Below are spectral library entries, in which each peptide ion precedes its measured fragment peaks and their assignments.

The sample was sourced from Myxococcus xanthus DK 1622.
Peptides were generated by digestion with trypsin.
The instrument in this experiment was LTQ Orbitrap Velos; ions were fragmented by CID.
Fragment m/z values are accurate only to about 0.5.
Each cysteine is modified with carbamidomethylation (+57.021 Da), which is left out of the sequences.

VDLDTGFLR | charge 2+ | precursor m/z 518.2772
173.09, int 33
175.19, int 18 = y1
199.09, int 10
201.07, int 36
215.01, int 18 = b2
227.12, int 21
288.10, int 10 = y2
300.16, int 23 = a3
340.26, int 19
348.62, int 24
362.19, int 26
402.21, int 22
405.33, int 24
411.26, int 13 = y7^2
417.76, int 22
429.21, int 16
443.24, int 11 = b4
447.41, int 11
475.23, int 21 = y4-NH3
484.41, int 9
490.33, int 12
492.32, int 23 = y4
500.27, int 56
501.29, int 48
509.15, int 61 = parent-H2O^2
593.37, int 28 = y5
606.36, int 24
670.83, int 13
673.36, int 18
696.45, int 69
708.43, int 41 = y6
735.47, int 62
736.41, int 29
760.45, int 12
808.65, int 12
809.55, int 20
821.48, int 59 = y7
834.47, int 100
835.61, int 45
936.71, int 13 = y8
Match confidence: near certain, 99%